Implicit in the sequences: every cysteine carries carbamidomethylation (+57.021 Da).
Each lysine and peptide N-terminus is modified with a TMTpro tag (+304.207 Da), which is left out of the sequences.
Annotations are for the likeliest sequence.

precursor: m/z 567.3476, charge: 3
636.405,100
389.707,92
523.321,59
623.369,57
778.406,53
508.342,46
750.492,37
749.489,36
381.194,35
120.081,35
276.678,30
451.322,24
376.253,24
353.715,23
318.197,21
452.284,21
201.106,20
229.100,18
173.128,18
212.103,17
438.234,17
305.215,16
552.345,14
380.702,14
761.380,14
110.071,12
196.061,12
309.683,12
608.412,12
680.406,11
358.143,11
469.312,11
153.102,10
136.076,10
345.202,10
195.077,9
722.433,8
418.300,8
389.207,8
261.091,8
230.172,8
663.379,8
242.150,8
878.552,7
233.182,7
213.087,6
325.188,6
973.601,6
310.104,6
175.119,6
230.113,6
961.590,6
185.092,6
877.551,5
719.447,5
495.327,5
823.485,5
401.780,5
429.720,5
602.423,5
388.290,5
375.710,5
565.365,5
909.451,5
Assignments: 120.081 is imm(F), 305.215 is tag ion, 376.253 is b1, 451.322 is y1, 495.327 is a2, 508.342 is y2, 523.321 is b2, 608.412 is a3, 623.369 is y3, 636.405 is b3, 722.433 is y4, 749.489 is b4, 823.485 is y5, 877.551 is b5
Top candidate: AFLLQTVDGK (99%)
PTMs: only the fixed ones
Bonds covered: 9 of 9
Species: Homo sapiens
Precursor neutral mass: 1699.021 Da
Order not fixed by the main ion series: none

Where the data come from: Sample species: Homo sapiens. The sample: material: cells. The digestion used trypsin. Fragmentation = HCD.